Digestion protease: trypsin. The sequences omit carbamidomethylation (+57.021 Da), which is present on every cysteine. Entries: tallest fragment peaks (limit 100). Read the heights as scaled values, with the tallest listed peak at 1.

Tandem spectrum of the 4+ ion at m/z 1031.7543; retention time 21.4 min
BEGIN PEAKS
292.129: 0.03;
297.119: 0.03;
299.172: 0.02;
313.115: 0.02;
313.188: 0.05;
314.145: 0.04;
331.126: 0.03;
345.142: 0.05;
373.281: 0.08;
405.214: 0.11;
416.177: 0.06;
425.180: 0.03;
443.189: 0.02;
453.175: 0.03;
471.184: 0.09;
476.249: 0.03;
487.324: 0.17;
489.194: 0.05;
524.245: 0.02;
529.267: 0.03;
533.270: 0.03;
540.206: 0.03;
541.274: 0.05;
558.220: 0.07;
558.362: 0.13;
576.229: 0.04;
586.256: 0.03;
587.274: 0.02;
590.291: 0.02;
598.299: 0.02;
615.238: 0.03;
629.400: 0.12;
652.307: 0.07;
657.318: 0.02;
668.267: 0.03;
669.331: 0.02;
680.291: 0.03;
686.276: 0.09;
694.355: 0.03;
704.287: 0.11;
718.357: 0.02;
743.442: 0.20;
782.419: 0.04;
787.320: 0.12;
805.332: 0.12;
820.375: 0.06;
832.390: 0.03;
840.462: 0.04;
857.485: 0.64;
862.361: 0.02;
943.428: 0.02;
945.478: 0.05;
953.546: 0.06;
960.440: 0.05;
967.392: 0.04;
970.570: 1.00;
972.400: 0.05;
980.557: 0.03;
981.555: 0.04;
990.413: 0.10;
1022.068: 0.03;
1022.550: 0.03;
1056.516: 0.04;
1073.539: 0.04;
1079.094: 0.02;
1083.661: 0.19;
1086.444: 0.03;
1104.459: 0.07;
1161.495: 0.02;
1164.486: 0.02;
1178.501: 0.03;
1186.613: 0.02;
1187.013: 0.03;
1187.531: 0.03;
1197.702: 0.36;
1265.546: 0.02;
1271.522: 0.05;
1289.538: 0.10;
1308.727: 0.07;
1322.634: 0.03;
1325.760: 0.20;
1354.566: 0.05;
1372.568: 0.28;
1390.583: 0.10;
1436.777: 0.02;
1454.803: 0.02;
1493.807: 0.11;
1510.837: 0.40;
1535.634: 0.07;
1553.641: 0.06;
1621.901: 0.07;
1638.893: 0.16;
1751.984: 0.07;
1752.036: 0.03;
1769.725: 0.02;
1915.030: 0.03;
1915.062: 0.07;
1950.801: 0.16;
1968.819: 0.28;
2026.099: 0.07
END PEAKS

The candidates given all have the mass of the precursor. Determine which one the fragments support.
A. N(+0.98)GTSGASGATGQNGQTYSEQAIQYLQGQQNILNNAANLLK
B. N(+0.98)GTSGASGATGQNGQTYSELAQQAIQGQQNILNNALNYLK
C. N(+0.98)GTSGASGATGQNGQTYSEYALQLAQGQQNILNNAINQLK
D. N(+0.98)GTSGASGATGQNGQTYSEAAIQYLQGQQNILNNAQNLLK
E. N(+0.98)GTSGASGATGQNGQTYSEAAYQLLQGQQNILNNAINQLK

Choice A (N(+0.98)GTSGASGATGQNGQTYSEQAIQYLQGQQNILNNAANLLK). The counts of b and y ions that match are 26 for A, 14 for B, 13 for C, 15 for D and 13 for E.

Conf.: confident
Peak identities:
ion	m/z
int QY	292.129
int LQG	299.172
int QAI	313.188
int QGQ	314.145
int SEQ	345.142
y3	373.281
int IQY	405.214
int SEQA	416.177
b6-H2O	471.184
int AIQY	476.249
y4	487.324
b6	489.194
int QYLQ	533.270
b7-H2O	558.220
y5	558.362
b7	576.229
b8-H2O	615.238
y6	629.400
b9-H2O	686.276
b9	704.287
y7	743.442
b10-H2O	787.320
b10	805.332
y8-NH3	840.462
y8	857.485
b11	862.361
y9-NH3	953.546
y9	970.570
b12-H2O	972.400
b12	990.413
y10	1083.661
b13-H2O	1086.444
b13	1104.459
y11	1197.702
b15-H2O	1271.522
b15	1289.538
y12-NH3	1308.727
y12	1325.760
b16-H2O	1372.568
b16	1390.583
y13-NH3	1436.777
y14-NH3	1493.807
y14	1510.837
b17-H2O	1535.634
b17	1553.641
y15	1638.893
y16	1751.984
b19	1769.725
y17	1915.030
b21-H2O	1950.801
b21	1968.819